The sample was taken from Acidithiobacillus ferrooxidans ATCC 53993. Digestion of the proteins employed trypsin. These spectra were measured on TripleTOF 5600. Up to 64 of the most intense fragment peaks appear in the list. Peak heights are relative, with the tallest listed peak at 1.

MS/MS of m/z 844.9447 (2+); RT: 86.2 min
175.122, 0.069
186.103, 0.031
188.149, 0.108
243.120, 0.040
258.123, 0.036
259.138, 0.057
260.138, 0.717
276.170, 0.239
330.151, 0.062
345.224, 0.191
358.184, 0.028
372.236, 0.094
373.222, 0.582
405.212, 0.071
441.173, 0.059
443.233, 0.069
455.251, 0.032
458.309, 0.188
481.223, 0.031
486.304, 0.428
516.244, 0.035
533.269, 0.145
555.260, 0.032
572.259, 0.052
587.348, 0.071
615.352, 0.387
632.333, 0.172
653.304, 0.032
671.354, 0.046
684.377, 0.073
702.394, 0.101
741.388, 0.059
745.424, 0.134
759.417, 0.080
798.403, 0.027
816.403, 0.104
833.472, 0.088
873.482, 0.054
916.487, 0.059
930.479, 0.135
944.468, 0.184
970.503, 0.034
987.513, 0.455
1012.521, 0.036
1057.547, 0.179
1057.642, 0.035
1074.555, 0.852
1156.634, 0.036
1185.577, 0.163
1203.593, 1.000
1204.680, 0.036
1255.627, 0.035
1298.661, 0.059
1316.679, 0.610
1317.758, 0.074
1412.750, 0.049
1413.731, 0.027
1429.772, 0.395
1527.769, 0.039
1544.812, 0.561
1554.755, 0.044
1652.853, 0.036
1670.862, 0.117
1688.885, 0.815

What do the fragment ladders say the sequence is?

A neutral mass of 1687.875 Da follows from the precursor at m/z 844.9447 with charge 2+.

y ions, from the C-terminus, starting at water plus a proton (19.018):
y1 175.122: +156.104 = R
y2 276.170: +101.048 = T
y3 405.212: +129.042 = E
y4 533.269: +128.057 = Q
y5 632.333: +99.064 = V
y6 745.424: +113.091 = L/I
y7 873.482: +128.058 = Q
y ion 987.513: +114.031 = possibly N, or G + G
y ion 1074.555: +87.042 = S
y ion 1203.593: +129.038 = E
y ion 1316.679: +113.086 = L/I
y ion 1429.772: +113.093 = L/I
Last y ion to MH+: 259.11 = D with the terminal +144.10

b ions in order from the N-terminus, measured from a proton (1.007):
b1 260.138: +259.131 = D with the terminal +144.10
b2 373.222: +113.084 = L/I
b3 486.304: +113.082 = L/I
b4 615.352: +129.048 = E
b ion 944.468: +329.116 = a gap that this step does not resolve
b ion 1057.547: +113.079 = L/I
b ion 1156.634: +99.087 = V
b ion 1413.731: +257.097 = a gap, perhaps A + W, or E + Q
What is left from the last b ion to MH+ less water: 257.14 = a gap, perhaps R + T

That gives [iTRAQ4plex]-DLLES[114.031]QLVQETR; these steps do not settle the rest. Any L could be I.

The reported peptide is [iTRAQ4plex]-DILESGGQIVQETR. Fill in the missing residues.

GG accounts for the 114.031 gap (calc. 114.043).
Total: 1687.886 Da calculated, 1687.875 Da from the precursor.

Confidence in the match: 0.99
Interpreted peaks: 1203.593 = y11; 1074.555 = y10; 1688.885 = prec; 260.138 = b1; 1316.679 = y12; 373.222 = b2; 987.513 = y9; 486.304 = b3; 1429.772 = y13; 615.352 = b4; 276.170 = y2; 345.224 = a2; 458.309 = a3; 944.468 = b8; 1057.547 = b9; 632.333 = y5; 1185.577 = y11-H2O; 533.269 = y4; 745.424 = y6; 684.377 = b5-H2O; 405.212 = y3; 175.122 = y1; 916.487 = a8; 741.388 = b6-H2O; 1298.661 = y12-H2O; 259.138 = y2-NH3; 873.482 = y7; 1412.750 = y13-NH3; 1156.634 = b10; 516.244 = y4-NH3; 970.503 = y9-NH3; 798.403 = b7-H2O; 1413.731 = b12